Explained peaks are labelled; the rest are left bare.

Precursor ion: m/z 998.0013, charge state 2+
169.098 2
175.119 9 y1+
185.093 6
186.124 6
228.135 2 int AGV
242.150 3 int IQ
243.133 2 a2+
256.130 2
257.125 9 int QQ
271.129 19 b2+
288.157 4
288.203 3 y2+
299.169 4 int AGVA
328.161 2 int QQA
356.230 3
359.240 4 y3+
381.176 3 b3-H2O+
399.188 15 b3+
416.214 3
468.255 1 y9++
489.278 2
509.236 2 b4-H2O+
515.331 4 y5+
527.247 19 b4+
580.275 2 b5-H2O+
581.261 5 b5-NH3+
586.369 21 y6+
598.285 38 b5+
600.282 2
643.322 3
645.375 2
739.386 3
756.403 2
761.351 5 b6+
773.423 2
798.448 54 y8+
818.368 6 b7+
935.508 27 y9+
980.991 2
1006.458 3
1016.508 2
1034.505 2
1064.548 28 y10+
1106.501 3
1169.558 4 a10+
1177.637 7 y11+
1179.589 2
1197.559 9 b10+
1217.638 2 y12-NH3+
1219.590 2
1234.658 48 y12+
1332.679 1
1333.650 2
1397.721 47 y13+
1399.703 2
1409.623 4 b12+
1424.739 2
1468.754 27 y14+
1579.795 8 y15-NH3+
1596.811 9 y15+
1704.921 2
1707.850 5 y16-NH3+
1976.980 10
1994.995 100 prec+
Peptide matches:
1) [+27.9949]-EIQQAYGIEHPDAGVALR (prob. 90%)
PTMs: formylation on the N-terminus; Chemical formula: C87H135N25O29; Calculated monoisotopic mass: 1993.9858 Da; Mass error: +1.1 ppm; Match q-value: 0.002; Neutral mass: 1993.988 Da; Order not fixed by the main ion series: E1-I2, P11-D12, G14-V15

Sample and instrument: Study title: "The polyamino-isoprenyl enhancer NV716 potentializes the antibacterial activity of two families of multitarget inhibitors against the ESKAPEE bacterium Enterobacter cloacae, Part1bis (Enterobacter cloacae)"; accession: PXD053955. Biological source: Enterobacter cloacae. The sample was digested using trypsin. Measured on Q Exactive Plus. Note that fragments of known charge are reported as if singly charged.